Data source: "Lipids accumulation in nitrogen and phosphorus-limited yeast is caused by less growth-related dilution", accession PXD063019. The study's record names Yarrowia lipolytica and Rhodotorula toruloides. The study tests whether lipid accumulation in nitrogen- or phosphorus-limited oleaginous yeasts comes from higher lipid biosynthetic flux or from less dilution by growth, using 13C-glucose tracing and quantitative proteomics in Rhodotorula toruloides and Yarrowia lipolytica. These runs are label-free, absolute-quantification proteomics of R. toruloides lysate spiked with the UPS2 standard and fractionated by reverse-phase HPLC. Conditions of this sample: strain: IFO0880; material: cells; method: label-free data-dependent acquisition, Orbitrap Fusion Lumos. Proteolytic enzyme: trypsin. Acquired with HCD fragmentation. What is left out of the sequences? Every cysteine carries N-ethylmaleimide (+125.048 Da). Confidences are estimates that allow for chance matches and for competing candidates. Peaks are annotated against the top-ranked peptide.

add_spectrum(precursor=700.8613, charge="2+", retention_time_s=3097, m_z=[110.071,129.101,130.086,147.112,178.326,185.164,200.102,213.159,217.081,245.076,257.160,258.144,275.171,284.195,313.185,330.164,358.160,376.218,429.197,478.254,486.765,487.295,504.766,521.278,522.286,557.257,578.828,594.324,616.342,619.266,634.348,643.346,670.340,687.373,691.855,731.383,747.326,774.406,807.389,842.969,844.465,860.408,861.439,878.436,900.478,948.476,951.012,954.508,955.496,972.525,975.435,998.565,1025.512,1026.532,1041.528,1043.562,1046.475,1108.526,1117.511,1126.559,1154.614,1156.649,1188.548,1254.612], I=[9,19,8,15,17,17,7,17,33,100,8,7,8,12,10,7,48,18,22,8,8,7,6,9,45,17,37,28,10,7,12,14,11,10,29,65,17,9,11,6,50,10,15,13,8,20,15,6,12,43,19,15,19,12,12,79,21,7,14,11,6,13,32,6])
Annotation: 147.112 y1 +K; 275.171 y2 +Q; 376.218 y3 +T; 594.324 y5 +AF; 731.383 y6 +H; 844.465 y7 +L; 972.525 y8 +Q; 486.765 y8^2; 1043.562 y9 +A; 522.286 y9^2; 1156.649 y10 +I; 578.828 y10^2; 643.346 y11^2 +E; 245.076 b2 +DE; 358.160 b3 +I; 429.197 b4 +A; 557.257 b5 +Q; 670.340 b6 +L; 807.389 b7 +H; 878.436 b8 +A; 1025.512 b9 +F; 1126.559 b10 +T; 1254.612 b11 +Q; 129.101 y1-H2O; 130.086 y1-NH3; 257.160 y2-H2O; 258.144 y2-NH3; 954.508 y8-H2O; 955.496 y8-NH3; 478.254 y8-NH3^2; 1026.532 y9-NH3; 634.348 y11-H2O^2; 1108.526 b10-H2O; 217.081 a2; 330.164 a3; 691.855 prec-H2O^2; 200.102 internal AQ; 313.185 internal IAQ; 110.071 imm. H
Top hit: DEIAQLHAFTQK
ID confidence: 0.99
Chemical formula: C62H97N17O20
Calculated monoisotopic mass: 1399.7096 Da
Explained intensity: 73%
Bond coverage: 11 of 11
Probable co-eluting peptide: SNTDVRPGTLISSSAELQAR, charge 3, m/z 701.36; its peaks: 487.295 y4; 616.342 y5; 687.373 y6; 774.406 y7; 861.439 y8; 948.476 y9; 1041.528 b10; 1154.614 b11